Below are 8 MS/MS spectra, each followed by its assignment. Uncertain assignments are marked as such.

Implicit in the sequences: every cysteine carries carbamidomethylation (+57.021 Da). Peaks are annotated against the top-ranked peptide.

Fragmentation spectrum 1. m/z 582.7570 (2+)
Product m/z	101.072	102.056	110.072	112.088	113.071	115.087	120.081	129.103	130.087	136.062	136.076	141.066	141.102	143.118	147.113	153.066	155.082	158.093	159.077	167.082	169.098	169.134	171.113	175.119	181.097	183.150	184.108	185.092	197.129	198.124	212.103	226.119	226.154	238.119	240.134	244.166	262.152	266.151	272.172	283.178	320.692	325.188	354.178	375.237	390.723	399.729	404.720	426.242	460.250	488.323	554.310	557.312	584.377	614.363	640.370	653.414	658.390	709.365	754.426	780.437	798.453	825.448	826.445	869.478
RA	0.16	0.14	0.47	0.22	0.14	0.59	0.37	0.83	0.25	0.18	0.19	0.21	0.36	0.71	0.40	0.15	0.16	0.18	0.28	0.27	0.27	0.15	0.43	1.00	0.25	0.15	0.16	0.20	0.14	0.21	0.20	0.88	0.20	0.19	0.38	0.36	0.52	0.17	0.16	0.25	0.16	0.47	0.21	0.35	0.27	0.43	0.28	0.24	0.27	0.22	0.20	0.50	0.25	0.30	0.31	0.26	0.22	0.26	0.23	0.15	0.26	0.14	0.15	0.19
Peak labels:
175.12	y1
262.15	y2
375.24	y3
488.32	y4
171.11	b2
158.09	y1-17
658.39	y6-98
240.13	b3-98
143.12	a2
112.09	R-17 immonium
First choice: VAS[Phospho]AT[Phospho]SLLSR
Estimated confidence: 60%
Competing matches: VAS[Phospho]ATS[Phospho]LLSR (35%)
Too few site-determining ions to place the modification firmly.

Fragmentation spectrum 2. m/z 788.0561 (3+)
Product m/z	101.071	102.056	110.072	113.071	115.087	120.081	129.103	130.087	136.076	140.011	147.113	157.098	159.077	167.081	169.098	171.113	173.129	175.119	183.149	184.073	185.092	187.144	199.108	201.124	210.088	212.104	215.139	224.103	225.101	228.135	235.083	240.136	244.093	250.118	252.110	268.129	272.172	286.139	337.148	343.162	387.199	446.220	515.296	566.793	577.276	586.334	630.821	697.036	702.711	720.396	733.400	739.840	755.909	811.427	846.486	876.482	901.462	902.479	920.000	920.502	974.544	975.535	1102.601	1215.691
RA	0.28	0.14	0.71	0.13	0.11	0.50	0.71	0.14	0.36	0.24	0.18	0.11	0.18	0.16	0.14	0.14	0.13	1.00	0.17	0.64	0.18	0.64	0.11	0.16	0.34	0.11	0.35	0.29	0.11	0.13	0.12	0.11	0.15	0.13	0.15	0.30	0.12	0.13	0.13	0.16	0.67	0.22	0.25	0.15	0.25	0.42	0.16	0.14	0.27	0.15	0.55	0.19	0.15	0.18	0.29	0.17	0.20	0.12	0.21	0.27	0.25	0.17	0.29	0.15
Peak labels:
175.12	y1
387.20	y3
515.30	y4
586.33	y5
733.40	y6
846.49	y7
974.54	y8
1102.60	y9
1215.69	y10
720.40	y12^2
755.91	y13^2
876.48	y15^2
920.00	y16^2
159.08	b2
811.43	y14-17^2
268.13	internal PTS-18
286.14	internal PTS
101.07	Q immonium
110.07	H immonium
120.08	F immonium
920.50	y16^2 M+1
975.54	y8 M+1
First choice: ASS[Phospho]PTSLQASHLQQLFAKPDR
Estimated confidence: 80%
Competing matches: ASSPT[Phospho]SLQASHLQQLFAKPDR (10%)
Too few site-determining ions to place the modification firmly.

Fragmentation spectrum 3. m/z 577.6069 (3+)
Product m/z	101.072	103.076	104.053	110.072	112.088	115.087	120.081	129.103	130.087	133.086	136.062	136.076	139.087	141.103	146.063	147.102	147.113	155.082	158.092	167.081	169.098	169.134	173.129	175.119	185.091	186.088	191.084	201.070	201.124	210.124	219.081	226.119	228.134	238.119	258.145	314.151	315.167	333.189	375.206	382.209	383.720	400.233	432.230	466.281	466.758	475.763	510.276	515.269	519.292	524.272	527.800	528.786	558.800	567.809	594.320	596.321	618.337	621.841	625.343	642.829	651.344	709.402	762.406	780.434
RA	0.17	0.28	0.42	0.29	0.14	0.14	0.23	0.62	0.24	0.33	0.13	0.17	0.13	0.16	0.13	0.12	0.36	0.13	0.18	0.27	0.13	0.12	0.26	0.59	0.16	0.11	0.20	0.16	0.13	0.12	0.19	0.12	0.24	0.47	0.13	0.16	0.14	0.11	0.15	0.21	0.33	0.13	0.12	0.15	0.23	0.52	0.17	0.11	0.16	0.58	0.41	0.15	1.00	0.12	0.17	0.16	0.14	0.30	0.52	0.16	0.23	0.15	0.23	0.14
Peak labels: none made
First choice: not identified

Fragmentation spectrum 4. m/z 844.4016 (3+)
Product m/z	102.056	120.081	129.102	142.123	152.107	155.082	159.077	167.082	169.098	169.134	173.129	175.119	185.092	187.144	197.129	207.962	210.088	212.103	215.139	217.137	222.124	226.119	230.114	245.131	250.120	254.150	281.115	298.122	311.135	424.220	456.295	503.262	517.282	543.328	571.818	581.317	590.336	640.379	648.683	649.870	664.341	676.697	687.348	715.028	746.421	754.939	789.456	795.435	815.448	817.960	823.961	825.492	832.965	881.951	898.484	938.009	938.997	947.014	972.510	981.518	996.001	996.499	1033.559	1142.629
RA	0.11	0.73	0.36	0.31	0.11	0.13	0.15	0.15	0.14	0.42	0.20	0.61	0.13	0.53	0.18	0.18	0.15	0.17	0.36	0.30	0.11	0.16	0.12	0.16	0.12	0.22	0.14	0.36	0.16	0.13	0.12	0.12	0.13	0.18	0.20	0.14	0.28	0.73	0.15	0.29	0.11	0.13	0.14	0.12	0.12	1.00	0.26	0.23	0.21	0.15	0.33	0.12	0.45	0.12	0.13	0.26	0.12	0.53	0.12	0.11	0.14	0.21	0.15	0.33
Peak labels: none made
First choice: unassigned

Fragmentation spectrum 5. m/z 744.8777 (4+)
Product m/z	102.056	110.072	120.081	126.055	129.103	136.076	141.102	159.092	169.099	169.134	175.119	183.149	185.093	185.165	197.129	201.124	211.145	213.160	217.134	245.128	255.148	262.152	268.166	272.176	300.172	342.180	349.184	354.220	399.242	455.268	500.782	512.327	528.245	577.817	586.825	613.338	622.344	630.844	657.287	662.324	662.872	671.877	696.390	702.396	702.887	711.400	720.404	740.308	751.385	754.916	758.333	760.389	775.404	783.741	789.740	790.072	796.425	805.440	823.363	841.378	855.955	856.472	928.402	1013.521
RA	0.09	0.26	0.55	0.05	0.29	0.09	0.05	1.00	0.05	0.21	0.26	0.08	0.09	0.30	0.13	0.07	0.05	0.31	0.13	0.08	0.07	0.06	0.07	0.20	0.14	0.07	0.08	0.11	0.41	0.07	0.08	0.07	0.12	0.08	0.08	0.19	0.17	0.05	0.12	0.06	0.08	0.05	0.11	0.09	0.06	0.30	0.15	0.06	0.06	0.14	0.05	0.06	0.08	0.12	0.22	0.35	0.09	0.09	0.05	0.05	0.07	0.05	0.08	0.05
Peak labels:
175.12	y1
262.15	y2
349.18	y3
500.78	y9^2
662.32	y12^2
760.39	y14^2
213.16	b2
399.24	b3
512.33	b4
245.13	y2-17
577.82	y11-98^2
613.34	y12-98^2
662.87	y13-98^2
711.40	y14-98^2
751.39	y14-18^2
754.92	y15-98^2
805.44	y16-98^2
855.96	y17-98^2
1013.52	y20-98^2
185.17	a2
169.13	internal PV-28
183.15	internal LP-28
185.09	internal SP
197.13	internal PV
211.15	internal LP
268.17	internal PVA
272.18	internal LW-28
300.17	internal LW
342.18	internal PPF
455.27	internal LPPF
528.25	internal PPFGE
657.29	internal PPFGEE
102.06	E immonium
120.08	F immonium
159.09	W immonium
First choice: VLWLPPFGEETTSPVAAT[Phospho]PIRPSTSSR
Estimated confidence: 80%
Competing matches: VLWLPPFGEETTS[Phospho]PVAATPIRPSTSSR (15%)
Too few site-determining ions to place the modification firmly.

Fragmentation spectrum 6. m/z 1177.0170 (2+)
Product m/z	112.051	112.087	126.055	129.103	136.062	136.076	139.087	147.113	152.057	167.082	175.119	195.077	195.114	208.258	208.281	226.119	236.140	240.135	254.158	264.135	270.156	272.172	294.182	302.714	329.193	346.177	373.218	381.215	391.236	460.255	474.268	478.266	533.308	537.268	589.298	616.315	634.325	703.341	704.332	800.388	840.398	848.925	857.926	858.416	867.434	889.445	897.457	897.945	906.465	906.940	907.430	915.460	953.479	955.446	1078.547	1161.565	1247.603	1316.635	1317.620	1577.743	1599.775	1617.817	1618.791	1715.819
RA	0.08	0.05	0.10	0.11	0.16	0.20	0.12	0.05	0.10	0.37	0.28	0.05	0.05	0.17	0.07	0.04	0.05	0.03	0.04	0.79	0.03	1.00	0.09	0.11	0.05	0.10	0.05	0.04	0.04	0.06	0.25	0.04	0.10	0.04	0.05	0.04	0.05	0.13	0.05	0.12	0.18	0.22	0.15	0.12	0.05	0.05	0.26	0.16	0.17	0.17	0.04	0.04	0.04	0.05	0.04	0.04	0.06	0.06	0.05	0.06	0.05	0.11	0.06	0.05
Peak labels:
175.12	y1
272.17	y2
373.22	y3
474.27	y4
589.30	y5
703.34	y6
840.40	y7
953.48	y8
906.94	y16^2
955.45	y17^2
254.16	y2-18
1161.57	y10-17
1247.60	y11-98
1617.82	y15-98
857.93	y16-98^2
906.47	y17-98^2
346.18	b3-98
195.11	internal PP
226.12	internal PQ
294.18	internal PPV
381.22	internal PPVS
391.24	internal PPPV
478.27	internal PPPVS
112.09	R-17 immonium
136.08	Y immonium
704.33	y6 M+1
858.42	y16-98^2 M+1
907.43	y16^2 M+1
First choice: IYS[Phospho]PPPVSSS[Phospho]PQLHNDTTPR
Estimated confidence: 80%
Competing matches: IYS[Phospho]PPPVSS[Phospho]SPQLHNDTTPR (10%); IYS[Phospho]PPPVS[Phospho]SSPQLHNDTTPR (10%)
Too few site-determining ions to place the modification firmly.

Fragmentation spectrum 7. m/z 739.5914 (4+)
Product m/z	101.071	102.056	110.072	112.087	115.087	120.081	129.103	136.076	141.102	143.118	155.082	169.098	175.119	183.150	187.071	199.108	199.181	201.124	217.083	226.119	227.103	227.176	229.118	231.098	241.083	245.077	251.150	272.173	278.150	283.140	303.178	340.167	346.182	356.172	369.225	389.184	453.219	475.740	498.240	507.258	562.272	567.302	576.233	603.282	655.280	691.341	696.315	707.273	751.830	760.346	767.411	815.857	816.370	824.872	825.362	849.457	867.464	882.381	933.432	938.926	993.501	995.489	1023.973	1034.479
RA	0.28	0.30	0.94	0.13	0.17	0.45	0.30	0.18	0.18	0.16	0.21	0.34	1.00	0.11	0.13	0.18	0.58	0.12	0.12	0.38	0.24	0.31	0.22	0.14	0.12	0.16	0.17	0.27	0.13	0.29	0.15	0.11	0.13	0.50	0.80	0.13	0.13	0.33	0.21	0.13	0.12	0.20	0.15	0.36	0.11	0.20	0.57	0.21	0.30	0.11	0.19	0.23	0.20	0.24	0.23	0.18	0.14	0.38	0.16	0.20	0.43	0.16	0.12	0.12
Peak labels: none made
First choice: unidentified

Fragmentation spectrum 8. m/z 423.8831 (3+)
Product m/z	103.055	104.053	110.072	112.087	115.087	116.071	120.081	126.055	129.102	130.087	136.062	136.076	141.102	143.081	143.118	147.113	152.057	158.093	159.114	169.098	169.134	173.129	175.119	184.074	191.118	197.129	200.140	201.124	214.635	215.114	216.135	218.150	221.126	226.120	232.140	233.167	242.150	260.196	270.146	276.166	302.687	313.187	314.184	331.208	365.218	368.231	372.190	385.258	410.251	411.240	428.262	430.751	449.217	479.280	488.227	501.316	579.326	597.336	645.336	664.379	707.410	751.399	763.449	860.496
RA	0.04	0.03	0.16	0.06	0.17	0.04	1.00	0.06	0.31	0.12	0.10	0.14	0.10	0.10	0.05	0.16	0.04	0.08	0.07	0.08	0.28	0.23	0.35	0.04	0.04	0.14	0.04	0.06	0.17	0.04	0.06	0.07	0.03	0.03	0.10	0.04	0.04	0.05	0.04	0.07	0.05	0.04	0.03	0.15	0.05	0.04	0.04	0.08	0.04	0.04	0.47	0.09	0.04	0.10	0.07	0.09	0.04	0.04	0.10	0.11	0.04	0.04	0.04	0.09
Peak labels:
175.12	y1
232.14	y2
331.21	y3
428.26	y4
214.64	y4^2
158.09	y1-17
215.11	y2-17
314.18	y3-17
410.25	y4-18
411.24	y4-17
143.08	b3-98^2
597.34	b7-98
242.15	internal AGL
313.19	internal AGLA
112.09	R-17 immonium
120.08	F immonium
First choice: SS[Phospho]KAGLAFPVGR
Estimated confidence: 65%
Competing matches: S[Phospho]SKAGLAFPVGR (35%)
Too few site-determining ions to place the modification firmly.

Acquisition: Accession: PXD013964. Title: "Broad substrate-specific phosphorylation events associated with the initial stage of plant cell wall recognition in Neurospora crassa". The biological source of the sample is Neurospora crassa. The instrument was Q Exactive.